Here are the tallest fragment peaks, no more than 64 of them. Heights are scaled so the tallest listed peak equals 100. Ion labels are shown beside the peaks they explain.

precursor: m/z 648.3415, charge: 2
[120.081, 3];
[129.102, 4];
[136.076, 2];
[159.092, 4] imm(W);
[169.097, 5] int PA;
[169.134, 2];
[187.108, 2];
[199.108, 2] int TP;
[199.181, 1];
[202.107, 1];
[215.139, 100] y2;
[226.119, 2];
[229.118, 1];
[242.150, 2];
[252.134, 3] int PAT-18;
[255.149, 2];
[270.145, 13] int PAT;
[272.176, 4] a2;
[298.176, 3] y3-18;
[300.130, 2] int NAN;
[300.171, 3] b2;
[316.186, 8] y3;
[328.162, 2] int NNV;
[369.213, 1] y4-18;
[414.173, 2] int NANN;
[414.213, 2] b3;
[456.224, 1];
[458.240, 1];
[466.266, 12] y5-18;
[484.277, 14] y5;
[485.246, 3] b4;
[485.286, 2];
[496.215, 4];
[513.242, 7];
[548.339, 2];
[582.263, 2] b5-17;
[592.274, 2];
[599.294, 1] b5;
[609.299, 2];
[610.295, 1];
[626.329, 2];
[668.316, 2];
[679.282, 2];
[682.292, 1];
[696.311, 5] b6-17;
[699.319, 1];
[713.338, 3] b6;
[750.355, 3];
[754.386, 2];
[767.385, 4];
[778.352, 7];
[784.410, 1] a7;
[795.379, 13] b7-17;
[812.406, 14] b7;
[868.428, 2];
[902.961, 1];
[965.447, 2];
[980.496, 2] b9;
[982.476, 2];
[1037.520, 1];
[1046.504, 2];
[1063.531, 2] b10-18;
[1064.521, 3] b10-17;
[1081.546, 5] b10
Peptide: WLNANNVPATPV
Estimated probability: 99%
PTMs: none; Theoretical neutral mass: 1294.6670 Da; Precursor mass error: +1.1 ppm; Share of listed intensity explained: 75%; Backbone bonds with an ion: 8 of 11; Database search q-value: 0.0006; Source protein: Carbamoyl-phosphate synthase [ammonia], mitochondrial (CPS1, P31327); Position in protein: 1397-1408; Taxon: Homo sapiens; Observed mass: 1294.668 Da

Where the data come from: Sampled organism(s): Homo sapiens. Sample conditions: extract: HLA-I bound peptides (immunoprecipitation). Digestion protocol: none (no protease). The mass spectrometer used was Orbitrap Fusion Lumos, with HCD as the fragmentation method.